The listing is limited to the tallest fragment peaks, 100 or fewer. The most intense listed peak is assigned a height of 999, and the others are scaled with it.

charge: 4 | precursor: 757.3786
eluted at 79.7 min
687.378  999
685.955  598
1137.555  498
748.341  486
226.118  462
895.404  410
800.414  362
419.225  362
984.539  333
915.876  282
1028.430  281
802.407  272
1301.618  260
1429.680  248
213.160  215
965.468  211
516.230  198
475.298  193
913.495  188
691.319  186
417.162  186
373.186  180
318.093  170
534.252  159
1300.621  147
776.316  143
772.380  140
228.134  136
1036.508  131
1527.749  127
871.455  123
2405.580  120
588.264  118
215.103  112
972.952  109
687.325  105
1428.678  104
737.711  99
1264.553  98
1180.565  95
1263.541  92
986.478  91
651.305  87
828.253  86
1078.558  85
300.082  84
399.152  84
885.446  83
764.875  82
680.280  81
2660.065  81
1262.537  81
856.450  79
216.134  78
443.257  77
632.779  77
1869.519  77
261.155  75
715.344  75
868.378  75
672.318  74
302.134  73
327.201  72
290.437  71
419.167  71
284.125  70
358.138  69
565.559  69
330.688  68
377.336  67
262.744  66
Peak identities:
mz,ion
475.298,y(4)
687.378,y(6) +PD
802.407,y(7) +D
965.468,y(8) +Y
1036.508,y(9) +A
1137.555,y(10) +T
1300.621,y(11) +Y
1428.678,y(12) +Q
1527.749,y(13) +V
213.160,b(2) +LV
800.414,b(7)
913.495,b(8) +L
984.539,b(9) +A
284.125,internal VDS-H2O
300.082,internal DSD-H2O
302.134,internal VDS
318.093,internal DSD
327.201,internal VVQ
417.162,internal VDSD
Putative peptide: LVSKQEDLAVDSDVVQYTAYDPDTARK
How sure: 99%
Mods: none
Molecular formula: C131H208N34O48
Precursor error: -0.9 ppm
Taxon: Sparus aurata
Precursor neutral mass: 3025.485 Da
Stretches of unproven order: L1-V2, S3-D7, V10-V14, P22-D23, T24-K27

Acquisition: Sample organism: Sparus aurata. Recorded for this sample: material: skin mucus; treatment: hypoxia. Peptides were generated by digestion with trypsin. The instrument used was Q Exactive.